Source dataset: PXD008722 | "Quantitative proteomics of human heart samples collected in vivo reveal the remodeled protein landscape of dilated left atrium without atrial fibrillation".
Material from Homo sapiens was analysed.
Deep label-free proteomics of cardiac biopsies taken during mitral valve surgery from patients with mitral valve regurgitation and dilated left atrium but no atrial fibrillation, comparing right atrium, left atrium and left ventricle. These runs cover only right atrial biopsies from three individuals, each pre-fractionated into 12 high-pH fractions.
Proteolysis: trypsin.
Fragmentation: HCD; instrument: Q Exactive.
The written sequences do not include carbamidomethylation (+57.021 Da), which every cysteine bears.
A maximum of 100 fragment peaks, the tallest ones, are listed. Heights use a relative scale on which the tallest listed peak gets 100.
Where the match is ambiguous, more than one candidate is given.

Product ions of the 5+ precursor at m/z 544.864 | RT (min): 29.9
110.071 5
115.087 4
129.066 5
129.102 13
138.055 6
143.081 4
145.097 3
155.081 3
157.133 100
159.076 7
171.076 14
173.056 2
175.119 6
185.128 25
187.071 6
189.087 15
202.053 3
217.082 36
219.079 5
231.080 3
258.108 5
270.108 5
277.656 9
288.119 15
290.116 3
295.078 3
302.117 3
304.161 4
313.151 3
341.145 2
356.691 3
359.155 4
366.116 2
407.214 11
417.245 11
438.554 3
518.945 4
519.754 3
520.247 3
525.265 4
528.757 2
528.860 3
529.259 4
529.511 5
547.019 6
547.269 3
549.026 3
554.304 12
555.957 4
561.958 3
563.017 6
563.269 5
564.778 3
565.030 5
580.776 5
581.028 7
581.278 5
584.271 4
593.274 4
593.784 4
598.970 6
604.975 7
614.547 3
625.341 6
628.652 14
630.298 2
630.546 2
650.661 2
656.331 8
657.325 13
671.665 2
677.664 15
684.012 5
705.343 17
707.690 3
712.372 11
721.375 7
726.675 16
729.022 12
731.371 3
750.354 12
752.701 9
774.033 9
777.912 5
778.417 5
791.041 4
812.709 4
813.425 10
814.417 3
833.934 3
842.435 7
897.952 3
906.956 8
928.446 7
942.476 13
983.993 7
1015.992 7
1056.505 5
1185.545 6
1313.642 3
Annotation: {"y1 +R": 175.12, "y2 +E": 304.16, "y3 +L": 417.25, "y4 +H": 554.30, "y4^2": 277.66, "y5 +A": 625.34, "y6 +S": 712.37, "y6^2": 356.69, "y7 +T": 813.43, "y7^2": 407.21, "y8 +D": 928.45, "y9 +Q": 1056.51, "y9^2": 528.76, "y10 +E": 1185.55, "y10^2": 593.27, "y11 +K": 1313.64, "y11^2": 657.33, "y11^3": 438.55, "y12^2 +K": 721.38, "y13^2 +L": 777.91, "y13^3": 518.95, "y14^2 +E": 842.44, "y14^3": 561.96, "y15^2 +E": 906.96, "y15^3": 604.98, "y16^2 +A": 942.48, "y16^3": 628.65, "y17^2 +M[Oxidation]": 1015.99, "y17^3": 677.66, "y18^3 +M[Oxidation]": 726.68, "y19^3 +A": 750.35, "y20^3 +A": 774.03, "b2 +AI": 185.13, "y9-18^2": 519.75, "y9-17^2": 520.25, "y10-18^2": 584.27, "y15-18^2": 897.95, "y17-64^2": 983.99, "b6-18": 525.27, "a2": 157.13, "AA-28 internal": 115.09, "AA internal": 143.08, "SA internal": 159.08, "TS-18 internal": 171.08, "DA internal": 187.07, "TS internal": 189.09, "TD internal": 217.08, "AM[Oxidation] internal": 219.08, "EQ internal": 258.11, "TDA-18 internal": 270.11, "TDA internal": 288.12, "AAM[Oxidation] internal": 290.12, "M[Oxidation]M[Oxidation] internal": 295.08, "TDAA internal": 359.16, "AM[Oxidation]M[Oxidation] internal": 366.12, "imm. H": 110.07, "y13^2 M+1": 778.42}
Possible sequences:
#1 AITDAAM[Oxidation]M[Oxidation]AEELKKEQDTSAHLER (99%)
Modified residues: oxidation on M7 and oxidation on M8; Elemental formula: C111H186N32O43S2; Cleavages seen: 21 of 23; Neutral mass: 2719.284 Da; Residues whose order the peaks leave open: A1-I2, T3-D4